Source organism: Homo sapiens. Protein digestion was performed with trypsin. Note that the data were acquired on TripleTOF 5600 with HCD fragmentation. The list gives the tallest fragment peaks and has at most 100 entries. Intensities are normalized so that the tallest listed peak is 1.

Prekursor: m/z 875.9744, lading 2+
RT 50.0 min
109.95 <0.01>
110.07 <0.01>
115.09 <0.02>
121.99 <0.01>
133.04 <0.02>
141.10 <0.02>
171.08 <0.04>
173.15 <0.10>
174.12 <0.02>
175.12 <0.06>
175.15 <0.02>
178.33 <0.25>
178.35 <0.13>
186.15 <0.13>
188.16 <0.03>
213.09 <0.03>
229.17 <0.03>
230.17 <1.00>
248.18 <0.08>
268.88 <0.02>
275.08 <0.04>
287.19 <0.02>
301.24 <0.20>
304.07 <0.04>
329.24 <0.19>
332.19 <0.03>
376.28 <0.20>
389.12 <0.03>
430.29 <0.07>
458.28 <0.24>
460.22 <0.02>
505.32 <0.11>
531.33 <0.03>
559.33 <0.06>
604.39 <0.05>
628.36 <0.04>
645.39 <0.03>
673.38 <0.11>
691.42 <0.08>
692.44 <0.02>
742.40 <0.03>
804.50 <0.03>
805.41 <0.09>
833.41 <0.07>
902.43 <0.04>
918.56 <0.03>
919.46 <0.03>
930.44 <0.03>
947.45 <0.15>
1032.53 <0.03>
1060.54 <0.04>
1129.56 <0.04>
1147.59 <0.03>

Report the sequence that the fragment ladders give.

The neutral mass of the precursor (m/z 875.9744, 2+) is 1749.934 Da.

y ions: C-terminus first, starting mass water plus a proton (19.018):
y1 376.28: +357.26 = K(+229.16)
y2 505.32: +129.04 = E
y3 604.39: +99.07 = V
y4 691.42: +87.03 = S
y5 804.50: +113.08 = L/I
y6 918.56: +114.06 = N
Step from the final y ion to the whole peptide (MH+): 832.38 = an unassigned stretch

b-ion series, N-terminus onward, starting at 1.007 (a proton):
b1 329.24: +328.23 = V with the terminal +229.16
b2 458.28: +129.04 = E
b3 559.33: +101.05 = T
b4 673.38: +114.05 = N
b5 833.41: +160.03 = C(+57.02)
b6 947.45: +114.04 = N
b7 1060.54: +113.09 = L/I

(+229.16)-VETNC(+57.02)NLSVEK(+229.16), calculated mass 1749.934 Da, is the peptide that was matched. The ladders do not distinguish L from I.

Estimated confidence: very high, 99%
Peak labels:
376.28 y1 +K(+229.16)
505.32 y2 +E
604.39 y3 +V
691.42 y4 +S
804.50 y5 +L
918.56 y6 +N
329.24 b1 +(+229.16)-V
458.28 b2 +E
559.33 b3 +T
673.38 b4 +N
833.41 b5 +C(+57.02)
947.45 b6 +N
1060.54 b7 +L
1129.56 b8-H2O
301.24 a1
430.29 a2
531.33 a3
805.41 a5
919.46 a6
1032.53 a7
133.04 imm C(cam)
230.17 cleaved tag